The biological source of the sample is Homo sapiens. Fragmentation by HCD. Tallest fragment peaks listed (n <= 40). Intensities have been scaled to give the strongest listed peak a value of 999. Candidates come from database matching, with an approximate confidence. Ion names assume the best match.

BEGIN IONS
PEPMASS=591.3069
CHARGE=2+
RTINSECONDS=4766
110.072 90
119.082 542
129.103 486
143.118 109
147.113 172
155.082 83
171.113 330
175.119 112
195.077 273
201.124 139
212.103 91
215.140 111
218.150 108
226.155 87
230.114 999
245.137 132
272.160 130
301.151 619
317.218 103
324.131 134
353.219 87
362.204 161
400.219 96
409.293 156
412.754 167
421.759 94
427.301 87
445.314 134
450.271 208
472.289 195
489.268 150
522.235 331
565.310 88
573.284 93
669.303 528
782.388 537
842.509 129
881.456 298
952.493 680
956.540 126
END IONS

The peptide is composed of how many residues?
A total of 10 residues.

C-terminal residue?
Lysine [K].

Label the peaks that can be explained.
147.11 is y1; 362.20 is y3; 522.24 is y4; 669.30 is y5; 782.39 is y6; 881.46 is y7; 952.49 is y8; 230.11 is b2; 301.15 is b3; 400.22 is b4; 129.10 is y1-18; 212.10 is b2-18; 143.12 is internal AV-28; 171.11 is internal AV

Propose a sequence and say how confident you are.
TQAVIFC[Carbamidomethyl]NTK (99%)

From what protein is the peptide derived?
Eukaryotic initiation factor 4A-III (EIF4A3, P38919), residues 278 to 287.

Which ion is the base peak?
The ion observed at m/z 230.114 is b2. It represents the first 2 residues (TQ), charge 1+.

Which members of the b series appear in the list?
b2, b3 and b4.